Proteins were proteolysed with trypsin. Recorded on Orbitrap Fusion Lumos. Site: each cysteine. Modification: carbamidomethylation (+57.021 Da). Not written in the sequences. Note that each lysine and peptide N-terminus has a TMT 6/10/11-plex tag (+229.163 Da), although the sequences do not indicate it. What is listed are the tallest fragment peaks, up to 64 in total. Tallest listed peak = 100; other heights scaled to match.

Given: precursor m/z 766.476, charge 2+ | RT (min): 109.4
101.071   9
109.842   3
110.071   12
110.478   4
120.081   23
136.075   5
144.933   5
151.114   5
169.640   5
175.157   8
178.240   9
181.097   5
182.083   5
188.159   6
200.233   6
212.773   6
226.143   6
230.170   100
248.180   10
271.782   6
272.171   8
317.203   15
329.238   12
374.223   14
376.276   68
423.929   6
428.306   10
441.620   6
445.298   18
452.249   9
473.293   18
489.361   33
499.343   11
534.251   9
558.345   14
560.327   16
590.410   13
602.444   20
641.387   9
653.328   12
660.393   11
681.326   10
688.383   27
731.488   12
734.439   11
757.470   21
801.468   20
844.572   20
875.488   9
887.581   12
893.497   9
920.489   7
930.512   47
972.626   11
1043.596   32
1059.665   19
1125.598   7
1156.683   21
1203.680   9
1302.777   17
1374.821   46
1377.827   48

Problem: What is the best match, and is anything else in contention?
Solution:
* SGVSQLELLK | secure, 99%

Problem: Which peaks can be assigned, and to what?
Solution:
| m/z | ion |
|---|---|
| 376.276 | y1+ |
| 489.361 | y2+ |
| 602.444 | y3+ |
| 731.488 | y4+ |
| 844.572 | y5+ |
| 972.626 | y6+ |
| 1059.665 | y7+ |
| 317.203 | b1+ |
| 374.223 | b2+ |
| 473.293 | b3+ |
| 560.327 | b4+ |
| 688.383 | b5+ |
| 801.468 | b6+ |
| 930.512 | b7+ |
| 1043.596 | b8+ |
| 1156.683 | b9+ |
| 445.298 | a3+ |
| 660.393 | a5+ |
| 757.470 | precursor-H2O++ |
| 101.071 | imm Q |
| 230.170 | tag ion |